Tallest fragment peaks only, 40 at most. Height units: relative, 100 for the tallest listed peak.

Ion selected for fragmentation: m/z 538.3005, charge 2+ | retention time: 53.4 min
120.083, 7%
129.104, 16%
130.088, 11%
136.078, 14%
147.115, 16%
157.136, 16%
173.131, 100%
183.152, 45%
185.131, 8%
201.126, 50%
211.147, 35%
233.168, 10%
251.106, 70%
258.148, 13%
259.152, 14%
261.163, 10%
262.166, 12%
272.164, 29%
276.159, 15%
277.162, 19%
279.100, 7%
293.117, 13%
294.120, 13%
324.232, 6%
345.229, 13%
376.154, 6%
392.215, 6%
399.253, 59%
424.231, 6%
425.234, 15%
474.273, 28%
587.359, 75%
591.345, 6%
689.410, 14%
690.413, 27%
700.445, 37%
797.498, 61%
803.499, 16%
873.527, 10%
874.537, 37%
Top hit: DYPLIELGR
Chance of being right: 99%
Formula: C49H78N12O15
Mass error: +14.4 ppm
Explained intensity: 39%
Cleavages seen: 5 of 8
Peaks accounted for: 136.08 (immonium Y), 251.11 (a2), 279.10 (b2), 324.23 (int(PLI)), 345.23 (y3), 376.15 (b3), 399.25 (y7 2+), 474.27 (y4), 587.36 (y5), 700.45 (y6), 797.50 (y7)

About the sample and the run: The sample: material: bacterial cells; medium: meat simulation medium; time: exponential growth phase. Proteolytic enzyme: trypsin. Instrument: Q Exactive HF-X (fragmentation by HCD).